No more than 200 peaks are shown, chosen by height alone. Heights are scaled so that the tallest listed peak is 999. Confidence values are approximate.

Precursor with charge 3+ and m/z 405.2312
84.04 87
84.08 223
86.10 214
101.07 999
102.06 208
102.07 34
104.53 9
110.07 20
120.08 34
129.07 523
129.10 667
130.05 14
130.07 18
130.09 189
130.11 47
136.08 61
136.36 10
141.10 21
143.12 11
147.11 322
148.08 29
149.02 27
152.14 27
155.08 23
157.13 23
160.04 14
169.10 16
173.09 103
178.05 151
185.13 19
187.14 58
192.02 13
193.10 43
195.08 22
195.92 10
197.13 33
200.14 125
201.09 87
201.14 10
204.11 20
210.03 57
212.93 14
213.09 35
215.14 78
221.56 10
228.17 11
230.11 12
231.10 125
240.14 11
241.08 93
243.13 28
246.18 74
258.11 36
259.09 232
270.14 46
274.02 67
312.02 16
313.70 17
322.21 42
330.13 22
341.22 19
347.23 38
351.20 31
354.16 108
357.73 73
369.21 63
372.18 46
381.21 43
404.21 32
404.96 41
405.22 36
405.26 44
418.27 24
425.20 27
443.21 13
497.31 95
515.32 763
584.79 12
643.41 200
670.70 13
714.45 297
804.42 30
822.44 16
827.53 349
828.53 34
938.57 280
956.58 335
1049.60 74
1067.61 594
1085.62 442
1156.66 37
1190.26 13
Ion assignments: 147.11 y1, 246.18 y2, 347.23 y3, 418.27 y4, 515.32 y5, 643.41 y6, 322.21 y6^2, 714.45 y7, 357.73 y7^2, 827.53 y8, 956.58 y9, 1085.62 y10, 1156.66 y11, 129.07 b2, 258.11 b3, 129.10 y1-H2O, 130.09 y1-NH3, 228.17 y2-H2O, 497.31 y5-H2O, 313.70 y6-NH3^2, 938.57 y9-H2O, 1067.61 y10-H2O, 101.07 a2, 230.11 a3, 141.10 internal PA-CO, 155.08 internal AT-H2O, 157.13 internal LA-CO, 169.10 internal PA, 173.09 internal AT, 185.13 internal LA, 200.14 internal AK, 201.09 internal AE, 215.14 internal EL-CO, 231.10 internal EE-CO, 241.08 internal EE-H2O, 243.13 internal EL, 259.09 internal EE, 270.14 internal PAT, 330.13 internal AEE, 354.16 internal EEL-H2O, 369.21 internal PATV, 372.18 internal EEL, 443.21 internal AEEL, 84.04 imm E-H2O, 84.08 imm K-NH3, 86.10 imm L/I, 102.06 imm E, 102.07 a2+i, 130.07 b2+i, 201.14 internal AK+i
Rank 1: GAEELAKPATVK (prob. 99%)
Modifications: none | Formula: C53H92N14O18 | Calculated monoisotopic mass: 1212.6714 Da | Precursor mass error: +0.3 ppm | Protein match: Tetratricopeptide repeat-containing protein (SAMN05444388_1117, A0A1M5T6F1) | Position in protein: 499-510 | Organism: Flavobacterium johnsoniae | Observed mass: 1212.672 Da | Stretches of unproven order: none

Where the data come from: Taxon: Flavobacterium johnsoniae. Recorded for this sample: strain: CJ1827 (streptomycin-resistant derivative of ATCC 17061); material: cell lysate; medium: Casitone Yeast Extract (CYE); extract: anti-GFP co-immunoprecipitation after DSSO cross-linking. The peptides come from proteins digested with trypsin. Mass spectrometer used: Q Exactive Plus. Fragment m/z values are singly charged equivalents where a charge could be assigned, and as recorded otherwise.